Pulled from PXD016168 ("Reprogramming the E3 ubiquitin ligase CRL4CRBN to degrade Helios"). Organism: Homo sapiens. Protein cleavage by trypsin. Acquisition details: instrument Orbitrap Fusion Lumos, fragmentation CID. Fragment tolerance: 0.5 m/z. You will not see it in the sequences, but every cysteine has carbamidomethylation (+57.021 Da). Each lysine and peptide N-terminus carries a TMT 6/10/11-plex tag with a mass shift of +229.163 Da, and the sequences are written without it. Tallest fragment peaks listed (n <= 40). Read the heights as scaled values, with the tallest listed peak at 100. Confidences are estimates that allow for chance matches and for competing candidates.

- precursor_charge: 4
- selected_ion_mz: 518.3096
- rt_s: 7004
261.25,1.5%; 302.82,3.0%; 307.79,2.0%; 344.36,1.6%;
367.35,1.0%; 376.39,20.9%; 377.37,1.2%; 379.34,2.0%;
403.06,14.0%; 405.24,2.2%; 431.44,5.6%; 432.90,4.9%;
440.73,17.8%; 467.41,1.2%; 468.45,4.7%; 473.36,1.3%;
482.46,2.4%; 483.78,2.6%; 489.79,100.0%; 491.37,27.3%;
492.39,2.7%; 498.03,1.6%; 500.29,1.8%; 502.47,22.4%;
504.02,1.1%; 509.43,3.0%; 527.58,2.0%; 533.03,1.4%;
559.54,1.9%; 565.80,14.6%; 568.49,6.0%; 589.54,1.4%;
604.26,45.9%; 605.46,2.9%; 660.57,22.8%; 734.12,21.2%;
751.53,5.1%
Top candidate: RLDLVHTAALM[+15.9949]LDK [confident, 99%]
Error: +1.0 ppm
From protein: U5 small nuclear ribonucleoprotein 200 kDa helicase (SNRNP200, O75643)
Organism: Homo sapiens
Measured neutral mass: 2069.209 Da
Residues the ladder does not order: R1-D3, L4-A8
Matched peaks: 489.79 [b11 3+], 604.26 [y3 or b9 2+], 491.37 [y2], 660.57 [b10 2+], 734.12 [b11 2+], 376.39 [y1], 440.73 [b10 3+], 565.80 [b13 3+], 403.06 [b9 3+], 568.49 [b8 2+], 751.53 [y4], 432.90 [y5 2+], 468.45 [y6 2+], 302.82 [y3 2+], 492.39 [y2 13C], 307.79 [b3 2+], 377.37 [y1 13C]